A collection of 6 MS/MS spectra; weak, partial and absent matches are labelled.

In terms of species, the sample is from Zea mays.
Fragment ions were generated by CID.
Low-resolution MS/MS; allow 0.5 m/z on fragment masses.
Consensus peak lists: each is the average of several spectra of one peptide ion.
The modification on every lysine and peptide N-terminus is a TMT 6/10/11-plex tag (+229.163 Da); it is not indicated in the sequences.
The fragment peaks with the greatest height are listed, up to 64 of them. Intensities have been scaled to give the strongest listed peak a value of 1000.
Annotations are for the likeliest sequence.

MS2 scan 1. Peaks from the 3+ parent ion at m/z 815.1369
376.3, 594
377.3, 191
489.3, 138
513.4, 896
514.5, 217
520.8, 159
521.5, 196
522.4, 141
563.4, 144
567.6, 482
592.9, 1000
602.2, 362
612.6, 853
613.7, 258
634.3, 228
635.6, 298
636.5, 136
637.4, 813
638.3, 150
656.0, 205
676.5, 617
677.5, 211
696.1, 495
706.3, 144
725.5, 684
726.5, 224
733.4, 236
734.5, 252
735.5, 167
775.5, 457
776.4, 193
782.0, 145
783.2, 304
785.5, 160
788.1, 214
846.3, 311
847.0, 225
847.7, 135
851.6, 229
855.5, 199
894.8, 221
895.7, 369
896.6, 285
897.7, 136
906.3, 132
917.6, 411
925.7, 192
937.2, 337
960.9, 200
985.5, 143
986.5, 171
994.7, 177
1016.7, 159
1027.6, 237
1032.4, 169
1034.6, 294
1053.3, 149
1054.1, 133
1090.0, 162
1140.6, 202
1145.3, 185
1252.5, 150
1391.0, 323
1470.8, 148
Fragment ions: 376.3 y1, 513.4 y2, 725.5 y4, 925.7 y6, 656.0 y10^2+, 563.4 b3, 676.5 b4, 775.5 b5, 917.6 b7, 567.6 b9^2+, 696.1 b12^2+, 1034.6 b18^2+, 637.4 b11-18^2+, 612.6 y9^2+ or y3, 377.3 y1 isotope, 514.5 y2 isotope, 677.5 b4 isotope, 726.5 y4 isotope, 776.4 b5 isotope
ID: DFALVAADTSAVQSILVHK 99%

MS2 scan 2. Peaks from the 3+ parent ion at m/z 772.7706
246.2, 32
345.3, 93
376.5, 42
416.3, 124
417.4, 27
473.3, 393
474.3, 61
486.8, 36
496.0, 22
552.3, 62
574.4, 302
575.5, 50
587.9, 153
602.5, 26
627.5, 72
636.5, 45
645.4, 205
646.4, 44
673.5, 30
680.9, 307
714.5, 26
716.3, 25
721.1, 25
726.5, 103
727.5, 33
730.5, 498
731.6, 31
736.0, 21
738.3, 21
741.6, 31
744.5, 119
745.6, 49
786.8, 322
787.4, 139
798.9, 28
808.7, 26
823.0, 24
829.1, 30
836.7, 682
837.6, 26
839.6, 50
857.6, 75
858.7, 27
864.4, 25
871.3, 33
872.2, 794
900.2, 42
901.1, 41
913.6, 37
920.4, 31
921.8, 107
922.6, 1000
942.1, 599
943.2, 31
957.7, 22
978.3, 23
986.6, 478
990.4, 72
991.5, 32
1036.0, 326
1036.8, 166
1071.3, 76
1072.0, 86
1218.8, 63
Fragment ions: 246.2 y2, 345.3 y3, 473.3 y5, 574.4 y6, 645.4 y7, 744.5 y8, 857.6 y9, 602.5 b4, 587.9 b10^2+, 680.9 b12^2+, 730.5 b13^2+, 786.8 b14^2+, 836.7 b15^2+, 872.2 b16^2+, 922.6 b17^2+, 986.6 b19^2+, 1036.0 b20^2+, 1072.0 b21^2+, 627.5 y7-18, 726.5 y8-18, 839.6 y9-18, 913.6 b17-18^2+, 416.3 y4 or b2, 942.1 b18-18^2+ or y20-18^2+, 474.3 y5 isotope, 575.5 y6 isotope, 646.4 y7 isotope, 745.6 y8 isotope, 858.7 y9 isotope
ID: VSADSTTVLADAVIVATGAVAR 90%

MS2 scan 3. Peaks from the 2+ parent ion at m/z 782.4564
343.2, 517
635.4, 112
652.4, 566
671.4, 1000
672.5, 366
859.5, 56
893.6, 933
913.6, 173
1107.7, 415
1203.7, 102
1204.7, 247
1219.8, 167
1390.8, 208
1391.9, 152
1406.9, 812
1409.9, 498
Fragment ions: 652.4 y6, 893.6 y8, 1107.7 y10, 343.2 b1, 671.4 b4, 1219.8 b9, 635.4 y6-17, 1203.7 y11-18, 1204.7 y11-17, 672.5 b4 isotope
ID: INTLLQGYSGIR 90%
Species: Zea mays

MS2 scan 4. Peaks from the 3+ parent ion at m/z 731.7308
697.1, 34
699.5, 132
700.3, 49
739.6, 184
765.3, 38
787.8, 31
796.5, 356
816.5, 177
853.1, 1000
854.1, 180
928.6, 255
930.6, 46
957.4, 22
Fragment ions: 928.6 y6, 739.6 b11^2+, 796.5 b12^2+, 853.1 b13^2+, 699.5 y4-17
ID: FGDDEFGHMLVNILK 90%
Species: Zea mays

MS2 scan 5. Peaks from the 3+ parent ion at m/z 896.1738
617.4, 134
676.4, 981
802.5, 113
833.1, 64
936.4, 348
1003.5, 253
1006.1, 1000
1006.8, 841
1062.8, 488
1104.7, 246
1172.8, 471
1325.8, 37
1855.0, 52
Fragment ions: 1003.5 y7, 1104.7 y8, 617.4 y9^2+, 1006.1 y16^2+, 1062.8 y17^2+, 1172.8 y19^2+, 676.4 b4, 936.4 b6, 802.5 y5-17, 833.1 b13-18^2+
ID: LGYLPYVSTTEETAISSLKR 90%

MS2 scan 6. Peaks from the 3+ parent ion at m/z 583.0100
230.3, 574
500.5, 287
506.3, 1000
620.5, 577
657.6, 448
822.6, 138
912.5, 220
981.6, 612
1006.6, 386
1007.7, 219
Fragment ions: 912.5 b6, 500.5 b7^2+, 981.6 b7-18
ID: NVVIEQSFGAPK 60%